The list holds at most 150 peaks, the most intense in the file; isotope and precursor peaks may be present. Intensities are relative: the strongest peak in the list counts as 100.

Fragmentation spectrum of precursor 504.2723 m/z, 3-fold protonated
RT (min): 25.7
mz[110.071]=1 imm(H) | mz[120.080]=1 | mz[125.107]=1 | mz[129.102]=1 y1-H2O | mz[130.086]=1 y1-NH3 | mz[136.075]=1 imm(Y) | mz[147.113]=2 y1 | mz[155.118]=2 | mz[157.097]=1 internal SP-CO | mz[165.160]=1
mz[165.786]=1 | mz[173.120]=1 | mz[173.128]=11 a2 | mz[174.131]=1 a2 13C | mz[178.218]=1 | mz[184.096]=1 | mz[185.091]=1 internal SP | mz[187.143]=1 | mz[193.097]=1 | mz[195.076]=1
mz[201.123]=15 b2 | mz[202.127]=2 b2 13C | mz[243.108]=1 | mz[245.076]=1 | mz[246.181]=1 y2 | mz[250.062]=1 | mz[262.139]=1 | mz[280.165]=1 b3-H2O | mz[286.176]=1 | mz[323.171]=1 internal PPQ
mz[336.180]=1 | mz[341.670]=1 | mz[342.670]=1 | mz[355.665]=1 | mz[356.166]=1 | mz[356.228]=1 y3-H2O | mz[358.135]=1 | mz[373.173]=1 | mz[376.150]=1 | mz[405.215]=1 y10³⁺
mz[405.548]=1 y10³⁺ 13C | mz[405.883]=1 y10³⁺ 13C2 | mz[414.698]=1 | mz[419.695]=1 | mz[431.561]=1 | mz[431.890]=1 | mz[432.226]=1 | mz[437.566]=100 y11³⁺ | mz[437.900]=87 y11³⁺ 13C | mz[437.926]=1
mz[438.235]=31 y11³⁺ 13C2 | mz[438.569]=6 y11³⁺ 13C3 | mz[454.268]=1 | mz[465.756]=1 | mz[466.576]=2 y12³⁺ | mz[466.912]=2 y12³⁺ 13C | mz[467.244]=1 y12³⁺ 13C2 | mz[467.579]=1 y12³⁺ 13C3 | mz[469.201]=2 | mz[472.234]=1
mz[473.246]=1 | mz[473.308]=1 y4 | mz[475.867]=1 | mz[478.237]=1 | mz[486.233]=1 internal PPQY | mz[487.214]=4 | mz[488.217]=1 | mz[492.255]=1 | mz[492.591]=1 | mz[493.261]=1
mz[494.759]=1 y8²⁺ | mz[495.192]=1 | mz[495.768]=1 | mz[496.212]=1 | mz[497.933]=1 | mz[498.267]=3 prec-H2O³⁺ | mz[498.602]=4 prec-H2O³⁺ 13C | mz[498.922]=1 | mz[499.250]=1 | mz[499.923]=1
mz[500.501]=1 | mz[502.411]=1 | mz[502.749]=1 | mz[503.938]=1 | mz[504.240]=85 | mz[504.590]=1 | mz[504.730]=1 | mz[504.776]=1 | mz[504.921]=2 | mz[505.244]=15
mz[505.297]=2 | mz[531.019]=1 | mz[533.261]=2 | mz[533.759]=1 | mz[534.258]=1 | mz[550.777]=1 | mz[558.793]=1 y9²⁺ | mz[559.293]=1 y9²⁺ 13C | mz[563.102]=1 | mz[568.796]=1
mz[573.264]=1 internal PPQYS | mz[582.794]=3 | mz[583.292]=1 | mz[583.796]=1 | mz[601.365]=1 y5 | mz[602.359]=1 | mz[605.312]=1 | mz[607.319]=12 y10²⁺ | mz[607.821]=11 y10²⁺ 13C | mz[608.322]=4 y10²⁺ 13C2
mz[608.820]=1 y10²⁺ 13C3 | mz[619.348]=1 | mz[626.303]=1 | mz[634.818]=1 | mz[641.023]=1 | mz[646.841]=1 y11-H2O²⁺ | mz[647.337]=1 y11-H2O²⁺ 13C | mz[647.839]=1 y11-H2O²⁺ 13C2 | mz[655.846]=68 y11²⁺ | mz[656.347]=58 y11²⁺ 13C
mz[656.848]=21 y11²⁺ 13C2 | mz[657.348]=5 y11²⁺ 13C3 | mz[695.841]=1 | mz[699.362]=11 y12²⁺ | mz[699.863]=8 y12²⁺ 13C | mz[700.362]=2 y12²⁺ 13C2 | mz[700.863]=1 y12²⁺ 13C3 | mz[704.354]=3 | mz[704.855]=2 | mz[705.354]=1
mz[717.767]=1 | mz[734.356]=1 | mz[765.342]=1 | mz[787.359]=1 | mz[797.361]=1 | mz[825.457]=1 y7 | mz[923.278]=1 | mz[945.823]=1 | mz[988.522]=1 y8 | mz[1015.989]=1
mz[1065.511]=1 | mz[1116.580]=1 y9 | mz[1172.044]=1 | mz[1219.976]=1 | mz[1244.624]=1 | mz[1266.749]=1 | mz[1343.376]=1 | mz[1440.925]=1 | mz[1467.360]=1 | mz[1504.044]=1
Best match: LSPPQYSHQVQVK
Certainty: 90%
Elemental formula: C68H107N19O20; Precursor error: +0.7 ppm

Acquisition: Sample details: run type: standard. Fragmentation | HCD. Source: synthetic peptides.